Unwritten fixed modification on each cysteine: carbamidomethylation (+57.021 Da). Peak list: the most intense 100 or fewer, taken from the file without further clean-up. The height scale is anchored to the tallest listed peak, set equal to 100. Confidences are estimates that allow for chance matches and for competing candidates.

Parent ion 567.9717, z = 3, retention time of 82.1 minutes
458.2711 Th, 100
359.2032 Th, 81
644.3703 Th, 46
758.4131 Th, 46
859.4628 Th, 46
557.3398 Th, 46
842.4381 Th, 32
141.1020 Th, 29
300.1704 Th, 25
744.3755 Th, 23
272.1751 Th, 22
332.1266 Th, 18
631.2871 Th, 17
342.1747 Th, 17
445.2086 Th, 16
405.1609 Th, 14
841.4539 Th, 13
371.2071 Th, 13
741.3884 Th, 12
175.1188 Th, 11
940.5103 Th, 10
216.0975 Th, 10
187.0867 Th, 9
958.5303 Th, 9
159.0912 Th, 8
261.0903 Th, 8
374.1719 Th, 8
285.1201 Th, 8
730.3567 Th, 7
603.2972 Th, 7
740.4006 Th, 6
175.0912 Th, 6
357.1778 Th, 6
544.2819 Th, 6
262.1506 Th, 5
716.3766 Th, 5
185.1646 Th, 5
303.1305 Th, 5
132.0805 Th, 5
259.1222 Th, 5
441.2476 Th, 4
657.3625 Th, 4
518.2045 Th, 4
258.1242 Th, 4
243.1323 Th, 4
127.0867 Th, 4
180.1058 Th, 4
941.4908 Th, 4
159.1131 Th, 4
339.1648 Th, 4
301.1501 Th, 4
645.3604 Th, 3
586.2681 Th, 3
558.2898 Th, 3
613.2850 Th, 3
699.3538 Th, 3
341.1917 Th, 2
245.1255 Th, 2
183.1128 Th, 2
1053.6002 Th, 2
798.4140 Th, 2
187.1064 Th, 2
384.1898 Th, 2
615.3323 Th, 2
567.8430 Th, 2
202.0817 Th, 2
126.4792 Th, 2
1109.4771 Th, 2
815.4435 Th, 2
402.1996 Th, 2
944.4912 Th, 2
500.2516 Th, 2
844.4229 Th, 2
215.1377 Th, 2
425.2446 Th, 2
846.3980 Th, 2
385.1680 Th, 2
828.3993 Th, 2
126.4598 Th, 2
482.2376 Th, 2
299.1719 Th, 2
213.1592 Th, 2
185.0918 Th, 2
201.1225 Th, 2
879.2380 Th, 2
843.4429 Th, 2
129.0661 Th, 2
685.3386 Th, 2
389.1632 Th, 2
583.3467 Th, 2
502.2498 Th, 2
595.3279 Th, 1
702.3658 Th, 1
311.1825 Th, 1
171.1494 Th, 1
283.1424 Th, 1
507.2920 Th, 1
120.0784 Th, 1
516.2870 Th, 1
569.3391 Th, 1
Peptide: LWAMELVTNSVVPSR
Est. probability: 99%
Lower-ranked matches: none
Formula: C76H124N20O22S
Calculated mass: 1700.8920 Da
Cleavages seen: 13 of 14
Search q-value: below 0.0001
From protein: Flavin-nucleotide-binding protein (SMACR_03861, A0A8S8ZK57)
Position in protein: 144-158
Taxon: Sordaria macrospora
Neutral mass: 1700.893 Da
Peak assignments: 159.0912 [Imm-W], 159.1131 [internal-SV-CO], 175.1188 [y1], 180.1058 [y3^2], 183.1128 [internal-VT-H2O], 185.0918 [internal-PS], 185.1646 [internal-LV-CO], 187.1064 [internal-SV], 201.1225 [internal-VT], 202.0817 [internal-NS], 213.1592 [internal-LV], 215.1377 [internal-EL-CO], 216.0975 [internal-TN], 243.1323 [internal-EL], 245.1255 [y2-NH3], 258.1242 [internal-WA], 261.0903 [internal-ME], 262.1506 [y2], 272.1751 [a2], 285.1201 [internal-TNS-H2O], 300.1704 [b2], 301.1501 [internal-NSV], 303.1305 [internal-TNS], 332.1266 [internal-AME], 341.1917 [y3-H2O], 342.1747 [y3-NH3], 359.2032 [y3], 371.2071 [b3], 374.1719 [internal-MEL], 389.1632 [internal-WAM], 402.1996 [internal-VTNS], 441.2476 [y4-NH3], 445.2086 [internal-AMEL], 458.2711 [y4], 502.2498 [b4], 518.2045 [internal-WAME], 557.3398 [y5], 603.2972 [a5], 613.2850 [b5-H2O], 631.2871 [b5], 644.3703 [y6], 716.3766 [a6], 740.4006 [y7-H2O], 741.3884 [y7-NH3], 744.3755 [b6], 758.4131 [y7], 841.4539 [y8-H2O], 842.4381 [y8-NH3], 843.4429 [y8-NH3 iso1], 859.4628 [y8], 944.4912 [b8], 958.5303 [y9], 1053.6002 [y10-H2O]

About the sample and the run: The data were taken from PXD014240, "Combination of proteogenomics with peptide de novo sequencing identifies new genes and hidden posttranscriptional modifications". Organism(s): Sordaria macrospora. Conditions of this sample: strain: R19027 (wild type); genotype: wild type; genome: PRJNA391581; material: mycelium; time: 7 days; medium: BMM liquid medium; method: trypsin digestion, pH 8. Digestion: trypsin.